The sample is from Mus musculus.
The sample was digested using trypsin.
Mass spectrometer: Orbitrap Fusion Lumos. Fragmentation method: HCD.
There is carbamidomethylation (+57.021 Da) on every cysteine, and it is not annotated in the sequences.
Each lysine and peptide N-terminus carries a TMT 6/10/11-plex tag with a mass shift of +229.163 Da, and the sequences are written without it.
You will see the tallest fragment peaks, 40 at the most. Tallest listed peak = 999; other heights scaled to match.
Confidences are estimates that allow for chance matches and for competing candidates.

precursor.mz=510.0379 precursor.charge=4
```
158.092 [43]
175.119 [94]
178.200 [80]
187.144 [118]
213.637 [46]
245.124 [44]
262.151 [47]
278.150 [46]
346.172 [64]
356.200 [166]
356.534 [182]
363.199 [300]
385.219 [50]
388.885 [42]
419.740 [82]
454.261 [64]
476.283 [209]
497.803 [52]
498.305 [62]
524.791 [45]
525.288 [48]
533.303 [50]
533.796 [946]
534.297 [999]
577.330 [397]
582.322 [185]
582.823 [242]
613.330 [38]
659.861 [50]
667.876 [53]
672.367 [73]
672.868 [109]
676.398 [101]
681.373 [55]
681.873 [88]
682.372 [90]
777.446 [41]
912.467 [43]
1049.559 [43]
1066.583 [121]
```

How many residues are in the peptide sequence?
Residue count: 16.

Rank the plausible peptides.
SHLDRIDPPTVTITSR (confidence 99%)

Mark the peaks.
534.297 (b7++ isotope); 533.796 (b7++); 577.330 (y5+); 363.199 (y3+); 582.823 (b8++ isotope); 476.283 (y4+); 582.322 (b8++); 356.534 (b7+++ isotope); 356.200 (b7+++); 1066.583 (b7+); 672.868 (b10-H2O++ isotope); 676.398 (y6+); 175.119 (y1+); 682.372 (b4+); 681.873 (b10++ isotope); 419.740 (b5++); 672.367 (b10-H2O++); 454.261 (b2+); 346.172 (y3-NH3+); 498.305 (int LDRI); 681.373 (b10++); 385.219 (int LDR); 525.288 (b7-H2O++ isotope); 262.151 (y2+); 524.791 (b7-H2O++); 245.124 (y2-NH3+); 158.092 (y1-NH3+); 1049.559 (b7-NH3+); 777.446 (y7+)

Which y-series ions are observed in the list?
y1, y2, y3, y4, y5, y6 and y7.

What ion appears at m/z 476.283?
That's y4+ at m/z 476.283, in other words the last 4 residues (ITSR), charge 1+.

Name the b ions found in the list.
b2, b4, b5, b7, b8 and b10.

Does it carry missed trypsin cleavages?
Missed after R5; count 1.